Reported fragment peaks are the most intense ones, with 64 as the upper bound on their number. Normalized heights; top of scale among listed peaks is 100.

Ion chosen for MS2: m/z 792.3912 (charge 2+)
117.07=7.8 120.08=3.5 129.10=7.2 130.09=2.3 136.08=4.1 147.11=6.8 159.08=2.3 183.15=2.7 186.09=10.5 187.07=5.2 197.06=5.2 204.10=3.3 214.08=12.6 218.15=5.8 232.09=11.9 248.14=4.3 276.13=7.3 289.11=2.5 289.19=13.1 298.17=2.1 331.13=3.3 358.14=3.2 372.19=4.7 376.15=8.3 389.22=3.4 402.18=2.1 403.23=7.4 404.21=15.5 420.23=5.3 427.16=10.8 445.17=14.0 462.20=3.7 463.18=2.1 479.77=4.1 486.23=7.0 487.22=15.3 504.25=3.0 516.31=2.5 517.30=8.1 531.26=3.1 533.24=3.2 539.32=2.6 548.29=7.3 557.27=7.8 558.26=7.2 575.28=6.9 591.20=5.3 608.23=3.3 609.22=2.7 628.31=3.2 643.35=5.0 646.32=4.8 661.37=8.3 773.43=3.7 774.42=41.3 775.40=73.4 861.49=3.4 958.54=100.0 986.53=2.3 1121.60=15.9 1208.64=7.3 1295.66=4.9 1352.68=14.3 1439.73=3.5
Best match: [+57.0215]-SSGSSYPSLLQC[+57.0215]LK
How sure: 0.85
PTMs: carbamidomethylation on the N-terminus and carbamidomethylation on C12; Formula: C67H110N18O24S; Error: +1.1 ppm; Share of listed intensity explained: 47%; Cleavages seen: 11 of 13; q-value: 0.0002; Protein match: Trypsin (P00761); Observed mass: 1582.768 Da
Ion assignments:
117.07,a1
129.10,y1-H2O
130.09,y1-NH3
136.08,imm Y
147.11,y1
204.10,a2
214.08,b2-H2O
232.09,b2
289.11,b3
298.17,int. PSL
358.14,b4-H2O
376.15,b4
402.18,int. LQC[+57.0215]
420.23,y3
445.17,b5-H2O
463.18,b5
479.77,y8²⁺
531.26,y4-NH3
539.32,int. PSLLQ
548.29,y4
608.23,b6-H2O
661.37,y5
861.49,y7
958.54,y8
1121.60,y9
1208.64,y10
1295.66,y11
1352.68,y12
1439.73,y13

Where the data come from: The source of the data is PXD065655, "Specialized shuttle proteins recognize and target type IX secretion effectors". Source species: Flavobacterium johnsoniae. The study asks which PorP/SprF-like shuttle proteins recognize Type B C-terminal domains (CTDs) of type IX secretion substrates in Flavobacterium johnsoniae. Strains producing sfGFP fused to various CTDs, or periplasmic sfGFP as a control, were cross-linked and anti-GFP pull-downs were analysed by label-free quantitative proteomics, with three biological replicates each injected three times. Experimental condition: strain: CJ1827 (streptomycin-resistant derivative of ATCC 17061); material: cell lysate; medium: Casitone Yeast Extract (CYE); extract: anti-GFP co-immunoprecipitation after DSSO cross-linking. Enzyme: trypsin. Spectra were acquired on Q Exactive Plus. Processing: isotope clusters collapsed and converted to charge 1; other peaks left as measured.